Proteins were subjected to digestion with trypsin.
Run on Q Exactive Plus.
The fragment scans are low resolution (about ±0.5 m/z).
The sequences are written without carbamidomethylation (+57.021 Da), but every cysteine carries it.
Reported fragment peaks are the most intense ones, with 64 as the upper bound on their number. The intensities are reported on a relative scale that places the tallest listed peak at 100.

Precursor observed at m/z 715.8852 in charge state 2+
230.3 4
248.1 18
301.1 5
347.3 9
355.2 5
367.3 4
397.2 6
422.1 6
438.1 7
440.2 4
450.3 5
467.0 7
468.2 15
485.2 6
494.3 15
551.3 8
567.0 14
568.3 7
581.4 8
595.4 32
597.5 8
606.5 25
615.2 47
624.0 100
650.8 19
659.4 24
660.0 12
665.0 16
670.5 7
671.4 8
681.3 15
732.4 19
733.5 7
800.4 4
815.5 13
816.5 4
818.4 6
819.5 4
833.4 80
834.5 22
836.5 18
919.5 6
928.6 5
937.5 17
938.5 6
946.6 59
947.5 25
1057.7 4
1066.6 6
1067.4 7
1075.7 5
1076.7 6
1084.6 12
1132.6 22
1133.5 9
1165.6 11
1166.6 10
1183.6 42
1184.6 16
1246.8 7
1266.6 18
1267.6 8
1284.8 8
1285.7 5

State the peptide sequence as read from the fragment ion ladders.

The precursor at m/z 715.8852 with charge 2+ has a neutral mass of 1429.756 Da.

y ladder from the C-terminus, baseline water + proton = 19.018:
y2 248.1: +229.1 = maybe D + N, or K/Q + T; order not shown
y3 347.3: +99.2 = V
y4 494.3: +147.0 = F
y5 595.4: +101.1 = T
y6 732.4: +137.0 = H
y7 833.4: +101.0 = T
y8 946.6: +113.2 = L/I
y9 1075.7: +129.1 = E
y10 1132.6: +56.9 = G
y11 1246.8: +114.2 = N
Beyond the last y ion, up to the whole peptide (MH+): 184.0 = maybe A + L/I, or P + S; order not shown

With a proton (1.007) as the starting point, the b ladder from the N-terminus reads:
b? 485.2: +484.2 = a stretch of undetermined residues
b? 836.5: +351.3 = a stretch of undetermined residues
b? 937.5: +101.0 = T
b? 1084.6: +147.1 = F
b? 1183.6: +99.0 = V
b? 1284.8: +101.2 = T
From the final b ion to the whole peptide (MH+ minus water): 128.0 = K/Q

So far the sequence reads [184.0]NGELTHTFVT(K/Q), with masses in place of the unread parts. Each L may be isoleucine.

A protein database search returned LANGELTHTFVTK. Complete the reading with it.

184.0 Da is LA, whose residues add up to 184.121.
The peptide's calculated mass is 1429.757 Da.

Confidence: confident, 99%
Fragment ions: y(2)-H2O 230.3; y(2) 248.1; y(3) 347.3; b(5)-NH3 468.2; b(5) 485.2; y(4) 494.3; y(10)^2+ 567.0; y(5) 595.4; y(11)^2+ 624.0; y(12)^2+ 659.4; a(7) 671.4; b(7)-H2O 681.3; y(6) 732.4; y(6) isotope 733.5; y(7)-H2O 815.5; b(8)-H2O 818.4; b(8)-H2O isotope 819.5; y(7) 833.4; y(7) isotope 834.5; b(8) 836.5; b(9)-H2O 919.5; y(8)-H2O 928.6; b(9) 937.5; b(9) isotope 938.5; y(8) 946.6; y(8) isotope 947.5; b(10)-H2O 1066.6; b(10)-NH3 1067.4; y(9) 1075.7; b(10) 1084.6; y(10) 1132.6; y(10) isotope 1133.5; b(11)-H2O 1165.6; b(11)-H2O isotope 1166.6; b(11) 1183.6; b(11) isotope 1184.6; y(11) 1246.8; b(12)-H2O 1266.6; b(12) 1284.8; b(12) isotope 1285.7